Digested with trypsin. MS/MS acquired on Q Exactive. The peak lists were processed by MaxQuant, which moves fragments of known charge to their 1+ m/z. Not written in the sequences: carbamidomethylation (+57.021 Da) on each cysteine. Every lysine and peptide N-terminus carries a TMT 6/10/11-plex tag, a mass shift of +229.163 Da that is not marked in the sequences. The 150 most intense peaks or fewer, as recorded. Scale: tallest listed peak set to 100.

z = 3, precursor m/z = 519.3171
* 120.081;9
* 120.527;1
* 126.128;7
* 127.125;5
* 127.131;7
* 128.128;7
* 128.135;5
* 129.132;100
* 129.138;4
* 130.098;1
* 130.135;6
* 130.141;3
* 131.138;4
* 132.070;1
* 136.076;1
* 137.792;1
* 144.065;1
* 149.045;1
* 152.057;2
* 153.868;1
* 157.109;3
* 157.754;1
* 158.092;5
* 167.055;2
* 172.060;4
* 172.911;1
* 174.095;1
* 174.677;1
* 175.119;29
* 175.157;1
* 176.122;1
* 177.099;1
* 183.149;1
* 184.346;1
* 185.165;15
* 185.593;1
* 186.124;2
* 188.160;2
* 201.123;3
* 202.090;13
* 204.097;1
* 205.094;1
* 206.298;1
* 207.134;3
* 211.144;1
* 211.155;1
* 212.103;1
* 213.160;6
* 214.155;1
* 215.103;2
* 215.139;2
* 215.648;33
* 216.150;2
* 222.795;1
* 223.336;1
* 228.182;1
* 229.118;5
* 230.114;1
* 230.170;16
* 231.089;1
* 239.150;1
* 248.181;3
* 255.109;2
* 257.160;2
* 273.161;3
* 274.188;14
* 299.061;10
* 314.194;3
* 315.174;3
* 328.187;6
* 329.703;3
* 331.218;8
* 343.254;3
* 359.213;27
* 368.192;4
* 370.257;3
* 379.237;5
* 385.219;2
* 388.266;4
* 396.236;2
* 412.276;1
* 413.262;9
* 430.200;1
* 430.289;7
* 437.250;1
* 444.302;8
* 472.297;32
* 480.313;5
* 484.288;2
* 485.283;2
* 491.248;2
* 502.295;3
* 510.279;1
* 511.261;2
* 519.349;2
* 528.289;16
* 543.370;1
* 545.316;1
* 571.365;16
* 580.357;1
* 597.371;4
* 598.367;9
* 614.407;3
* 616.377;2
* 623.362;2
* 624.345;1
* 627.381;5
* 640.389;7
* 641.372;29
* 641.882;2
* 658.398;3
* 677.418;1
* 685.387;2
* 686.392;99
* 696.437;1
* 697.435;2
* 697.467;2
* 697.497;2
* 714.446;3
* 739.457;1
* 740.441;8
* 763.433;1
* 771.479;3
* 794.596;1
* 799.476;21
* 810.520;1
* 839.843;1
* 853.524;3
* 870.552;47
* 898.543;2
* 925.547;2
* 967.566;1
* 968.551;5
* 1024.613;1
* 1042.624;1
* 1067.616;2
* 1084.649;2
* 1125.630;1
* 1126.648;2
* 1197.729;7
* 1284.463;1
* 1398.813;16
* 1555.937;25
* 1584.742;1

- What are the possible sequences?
    EIVDLVLDRVR, probability 99%

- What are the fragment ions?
  126.128 -> reporter, 127.125 -> reporter, 127.131 -> reporter, 128.128 -> reporter, 128.135 -> reporter, 129.132 -> reporter, 129.138 -> reporter, 130.135 -> reporter, 130.141 -> reporter, 131.138 -> reporter, 157.109 -> y1-18, 158.092 -> y1-17, 175.119 -> y1, 176.122 -> y1+i, 185.165 -> internal IV-28, 201.123 -> internal DL-28, 207.134 -> y3-17^2, 213.160 -> internal IV, 215.103 -> internal VD, 215.648 -> y3^2, 216.150 -> y3^2+i, 229.118 -> internal DL, 230.170 -> cleaved tag, 257.160 -> y2-17, 273.161 -> y4^2, 274.188 -> y2, 328.187 -> internal IVD, 329.703 -> y5^2, 331.218 -> a1, 359.213 -> b1, 379.237 -> y6^2, 385.219 -> internal LDR, 412.276 -> y3-18, 413.262 -> y3-17, 430.289 -> y3, 444.302 -> a2, 472.297 -> b2, 484.288 -> y8-18^2, 528.289 -> y4-17, 543.370 -> a3, 545.316 -> y4, 571.365 -> b3, 640.389 -> y5-18, 641.372 -> y5-17, 641.882 -> b9^2, 658.398 -> y5, 686.392 -> b4, 739.457 -> y6-18, 740.441 -> y6-17, 771.479 -> a5, 799.476 -> b5, 853.524 -> y7-17, 870.552 -> y7, 898.543 -> b6, 967.566 -> y8-18, 968.551 -> y8-17, 1067.616 -> y9-17, 1084.649 -> y9, 1126.648 -> b8, 1197.729 -> y10, 1555.937 -> p

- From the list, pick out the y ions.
  y1, y2, y3, y4, y5, y6, y7, y9 and y10.